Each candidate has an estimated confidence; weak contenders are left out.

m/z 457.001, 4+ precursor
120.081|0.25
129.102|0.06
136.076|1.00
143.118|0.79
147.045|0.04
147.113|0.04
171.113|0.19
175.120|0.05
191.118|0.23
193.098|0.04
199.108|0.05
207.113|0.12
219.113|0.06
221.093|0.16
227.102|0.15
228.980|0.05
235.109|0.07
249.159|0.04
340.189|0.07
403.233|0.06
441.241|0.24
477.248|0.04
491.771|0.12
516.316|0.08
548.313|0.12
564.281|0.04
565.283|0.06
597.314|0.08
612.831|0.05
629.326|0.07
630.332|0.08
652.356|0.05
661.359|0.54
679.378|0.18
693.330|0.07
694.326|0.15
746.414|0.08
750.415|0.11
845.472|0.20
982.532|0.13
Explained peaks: 147.113 y1 +K, 845.472 y8, 982.532 y9 +H, 491.771 y9++, 548.313 y10++ +L, 612.831 y11++ +E, 661.359 y12++ +P, 441.241 y12+++, 746.414 y14++ +GL, 171.113 b2 +AV, 129.102 y1-H2O, 652.356 y12-H2O++, 143.118 a2, 193.098 internal YG-CO, 199.108 internal PE-CO, 221.093 internal YG, 227.102 internal PE, 340.189 internal LPE, 477.248 internal PELH, 136.076 Y immonium
Best candidate: AVYGLPELHAEELKGAK
ID confidence: 0.99
Other candidates: -
Formula: C83H133N21O25
Explained intensity: 68%
Cleavages seen: 8 of 16
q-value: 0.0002
Measured neutral mass: 1823.975 Da
Order not fixed by the main ion series: A1-V2, G4-L5, A10-A16

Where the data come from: The sample: organism: Metallosphaera javensis; material: whole cells; treatment: none (host monoculture). Proteolysis was carried out with trypsin. How were the spectra acquired? On Orbitrap Exploris 480, using HCD.